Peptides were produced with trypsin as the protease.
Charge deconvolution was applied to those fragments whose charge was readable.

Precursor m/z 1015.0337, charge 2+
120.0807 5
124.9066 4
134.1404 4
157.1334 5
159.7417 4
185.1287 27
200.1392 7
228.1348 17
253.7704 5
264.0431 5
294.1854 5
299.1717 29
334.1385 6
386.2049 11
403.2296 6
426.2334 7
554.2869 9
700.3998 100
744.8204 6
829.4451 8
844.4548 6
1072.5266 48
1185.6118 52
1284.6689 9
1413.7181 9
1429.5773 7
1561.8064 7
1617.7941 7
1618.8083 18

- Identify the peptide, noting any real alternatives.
  ALNLGFEVLNEEPSLQQK [0.99]

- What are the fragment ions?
  120.08 (imm. F), 157.13 (a2), 185.13 (b2), 200.14 (internal LN-28), 228.13 (internal LN), 299.17 (b3), 334.14 (internal GFE), 386.20 (y3-17), 403.23 (y3), 426.23 (internal PSLQ), 700.40 (y6), 829.45 (y7), 844.45 (b8), 1072.53 (y9), 1185.61 (y10), 1284.67 (y11), 1413.72 (y12)

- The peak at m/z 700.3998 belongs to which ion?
  The peak at m/z 700.3998 is y6: the last 6 residues (PSLQQK), charge 1+.

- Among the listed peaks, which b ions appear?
  b2, b3 and b8.

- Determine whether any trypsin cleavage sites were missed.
  None were missed.

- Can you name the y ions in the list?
  y3, y6, y7, y9, y10, y11 and y12.